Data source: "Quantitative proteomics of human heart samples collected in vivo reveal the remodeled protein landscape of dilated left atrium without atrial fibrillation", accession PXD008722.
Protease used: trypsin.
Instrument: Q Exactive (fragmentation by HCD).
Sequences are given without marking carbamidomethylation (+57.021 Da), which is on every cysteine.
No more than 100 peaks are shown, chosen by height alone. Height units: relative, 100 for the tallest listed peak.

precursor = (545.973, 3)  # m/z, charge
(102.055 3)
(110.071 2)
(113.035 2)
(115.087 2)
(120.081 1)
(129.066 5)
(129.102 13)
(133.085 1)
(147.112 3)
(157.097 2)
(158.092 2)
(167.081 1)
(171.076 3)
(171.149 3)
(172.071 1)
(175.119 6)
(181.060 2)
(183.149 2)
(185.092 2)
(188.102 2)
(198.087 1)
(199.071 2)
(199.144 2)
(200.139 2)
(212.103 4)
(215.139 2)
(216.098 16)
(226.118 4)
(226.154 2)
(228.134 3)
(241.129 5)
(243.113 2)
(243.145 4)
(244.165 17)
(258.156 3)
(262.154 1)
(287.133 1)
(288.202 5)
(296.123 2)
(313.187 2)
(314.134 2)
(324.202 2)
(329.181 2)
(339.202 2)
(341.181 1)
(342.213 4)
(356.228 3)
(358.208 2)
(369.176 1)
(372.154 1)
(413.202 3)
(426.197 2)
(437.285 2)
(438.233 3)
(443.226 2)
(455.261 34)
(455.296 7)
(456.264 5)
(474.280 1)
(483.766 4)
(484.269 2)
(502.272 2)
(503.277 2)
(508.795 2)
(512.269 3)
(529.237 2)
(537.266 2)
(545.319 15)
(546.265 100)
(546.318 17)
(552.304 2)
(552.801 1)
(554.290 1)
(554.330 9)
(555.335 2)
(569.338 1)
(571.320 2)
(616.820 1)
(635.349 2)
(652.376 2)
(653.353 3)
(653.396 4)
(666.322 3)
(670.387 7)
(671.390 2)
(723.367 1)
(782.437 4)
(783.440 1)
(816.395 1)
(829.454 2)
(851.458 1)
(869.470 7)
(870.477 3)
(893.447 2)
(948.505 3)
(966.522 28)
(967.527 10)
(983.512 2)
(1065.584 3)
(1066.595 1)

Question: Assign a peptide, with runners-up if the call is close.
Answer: TNLNKVPSEVVPNPK
Assignment confidence: almost certain, 99%

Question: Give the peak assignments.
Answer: y4 455.261, y9 966.522, y2 244.165, b2 216.098, y1-H2O 129.102, y9 isotope 967.527, y5 554.330, y8 869.470, internal LNKV 455.296, b6 670.387, y4 isotope 456.264, internal NKV 342.213, y7 782.437, internal NK 243.145, internal PN 212.103, y6 653.396, y9++ 483.766, internal VPSE 413.202, y10 1065.584, internal VV-CO 171.149, y9-H2O 948.505, y4++ 228.134, y1 147.112, immonium E 102.055, y8 isotope 870.477, internal LNK 356.228, y4-NH3 438.233, internal PSEVV 512.269, b2-NH3 199.071, y2-H2O 226.154, b9 983.512, y9++ isotope 484.269, internal PSE-H2O 296.123, internal PSE 314.134, y5 isotope 555.335, y3 358.208, b4-NH3 426.197, internal PS 185.092, b3 329.181, b6 isotope 671.390, a2 188.102, b5 571.320, b6-H2O 652.376, internal VV 199.144, internal PS-CO 157.097, b4 443.226, b2-H2O 198.087, y10 isotope 1066.595, internal PS-H2O 167.081, y8-H2O 851.458, b5-NH3 554.290, y3-NH3 341.181, y7 isotope 783.440

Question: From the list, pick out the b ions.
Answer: b2, b3, b4, b5, b6 and b9.

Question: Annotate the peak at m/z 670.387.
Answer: m/z 670.387 is identified as b6, representing the first 6 residues (TNLNKV), charge 1+.